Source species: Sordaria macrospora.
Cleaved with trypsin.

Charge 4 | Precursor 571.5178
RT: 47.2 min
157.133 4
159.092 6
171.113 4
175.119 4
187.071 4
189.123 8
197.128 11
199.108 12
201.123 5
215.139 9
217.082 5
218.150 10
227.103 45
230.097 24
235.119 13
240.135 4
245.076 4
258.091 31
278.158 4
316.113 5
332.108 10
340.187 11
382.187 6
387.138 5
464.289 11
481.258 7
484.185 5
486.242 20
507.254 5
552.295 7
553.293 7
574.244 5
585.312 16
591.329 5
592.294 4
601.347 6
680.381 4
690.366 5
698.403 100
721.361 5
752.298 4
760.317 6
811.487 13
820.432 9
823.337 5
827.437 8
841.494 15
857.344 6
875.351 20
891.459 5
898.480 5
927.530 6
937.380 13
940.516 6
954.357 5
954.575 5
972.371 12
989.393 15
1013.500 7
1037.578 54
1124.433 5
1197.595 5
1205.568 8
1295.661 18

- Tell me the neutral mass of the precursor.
  It is 2282.042 Da, since (m/z − 1.00728) × 4 gives that value.

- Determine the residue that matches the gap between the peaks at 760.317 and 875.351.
  The distance between the peaks is 115.034, which fits the residue mass of aspartate (D), 115.027.

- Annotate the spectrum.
  218.15 is y2 +AK | 464.29 is y4 +FV | 601.35 is y5 +H | 201.12 is y5³⁺ | 698.40 is y6 +P | 811.49 is y7 +I | 940.52 is y8 +E | 1037.58 is y9 +P | 1197.60 is y10 +C[Carbamidomethyl] | 574.24 is b6 | 760.32 is b7 +W | 875.35 is b8 +D | 989.39 is b9 +N | 857.34 is b8-H2O | 972.37 is b9-NH3 | 340.19 is internal-PEI | 382.19 is internal-PHF | 481.26 is internal-PHFV | 484.19 is internal-PC[Carbamidomethyl]PE | 552.30 is internal-PHFVA | 159.09 is imm(W)

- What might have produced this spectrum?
    GGDEKSWDNPC[Carbamidomethyl]PEIPHFVAK (prob. 99%)
Looks chimeric with: EIETHC[Carbamidomethyl]ANFGLDAELVSHSR (4+), giving 175.12 is y1 | 486.24 is y4 | 585.31 is y5 | 827.44 is y7 | 898.48 is y8 | 1013.50 is y9